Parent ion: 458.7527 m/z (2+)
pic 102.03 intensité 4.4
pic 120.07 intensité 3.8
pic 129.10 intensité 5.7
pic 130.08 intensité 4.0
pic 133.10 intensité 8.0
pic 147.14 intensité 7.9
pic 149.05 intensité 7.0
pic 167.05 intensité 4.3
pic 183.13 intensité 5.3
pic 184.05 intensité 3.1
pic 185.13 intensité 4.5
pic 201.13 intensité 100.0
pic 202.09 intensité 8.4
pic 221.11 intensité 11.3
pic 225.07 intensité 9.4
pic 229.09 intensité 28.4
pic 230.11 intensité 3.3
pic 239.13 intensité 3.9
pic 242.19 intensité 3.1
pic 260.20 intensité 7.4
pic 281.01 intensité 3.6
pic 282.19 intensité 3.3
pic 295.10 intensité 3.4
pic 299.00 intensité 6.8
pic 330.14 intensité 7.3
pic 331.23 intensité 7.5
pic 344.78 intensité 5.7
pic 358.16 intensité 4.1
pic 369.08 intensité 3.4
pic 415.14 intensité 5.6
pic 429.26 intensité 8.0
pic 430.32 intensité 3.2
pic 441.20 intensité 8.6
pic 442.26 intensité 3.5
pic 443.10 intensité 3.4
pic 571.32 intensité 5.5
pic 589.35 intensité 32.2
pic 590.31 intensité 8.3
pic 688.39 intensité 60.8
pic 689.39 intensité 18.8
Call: DLVEEALK (very high)
Elemental formula: C40H69N9O15
Monoisotopic mass: 915.4913 Da
Matched intensity: 69%
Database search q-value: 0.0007
Taxon: Ruminiclostridium cellulolyticum
Measured neutral mass: 915.491 Da
Fragment assignments:
pic 102.03 intensité 4.4 <n/a>
pic 120.07 intensité 3.8 <n/a>
pic 129.10 intensité 5.7 <y1-H2O>
pic 130.08 intensité 4.0 <n/a>
pic 133.10 intensité 8.0 <n/a>
pic 147.14 intensité 7.9 <y1>
pic 149.05 intensité 7.0 <n/a>
pic 167.05 intensité 4.3 <n/a>
pic 183.13 intensité 5.3 <n/a>
pic 184.05 intensité 3.1 <n/a>
pic 185.13 intensité 4.5 <n/a>
pic 201.13 intensité 100.0 <a2>
pic 202.09 intensité 8.4 <n/a>
pic 221.11 intensité 11.3 <n/a>
pic 225.07 intensité 9.4 <n/a>
pic 229.09 intensité 28.4 <b2>
pic 230.11 intensité 3.3 <n/a>
pic 239.13 intensité 3.9 <n/a>
pic 242.19 intensité 3.1 <y2-H2O>
pic 260.20 intensité 7.4 <y2>
pic 281.01 intensité 3.6 <n/a>
pic 282.19 intensité 3.3 <n/a>
pic 295.10 intensité 3.4 <n/a>
pic 299.00 intensité 6.8 <n/a>
pic 330.14 intensité 7.3 <n/a>
pic 331.23 intensité 7.5 <y3>
pic 344.78 intensité 5.7 <y6++>
pic 358.16 intensité 4.1 <n/a>
pic 369.08 intensité 3.4 <n/a>
pic 415.14 intensité 5.6 <n/a>
pic 429.26 intensité 8.0 <a4>
pic 430.32 intensité 3.2 <n/a>
pic 441.20 intensité 8.6 <n/a>
pic 442.26 intensité 3.5 <n/a>
pic 443.10 intensité 3.4 <n/a>
pic 571.32 intensité 5.5 <y5-H2O>
pic 589.35 intensité 32.2 <y5>
pic 590.31 intensité 8.3 <y5 isotope>
pic 688.39 intensité 60.8 <y6>
pic 689.39 intensité 18.8 <y6 isotope>

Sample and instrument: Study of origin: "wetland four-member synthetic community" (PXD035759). Conditions of this sample: organism: Ruminiclostridium cellulolyticum + Desulfovibrio vulgaris + Methanospirillum hungatei + Methanosaeta concilii; strain: H10 + Hildenborough + JF-1 + GP6; material: cells (quad-culture cell pellet); medium: modified VM medium with 10 g/L cellulose. Proteolytic enzyme: trypsin. Mass spectrometer: LTQ Orbitrap Elite. Fragmentation method: HCD. MS2 resolution: low (0.5 m/z tolerance).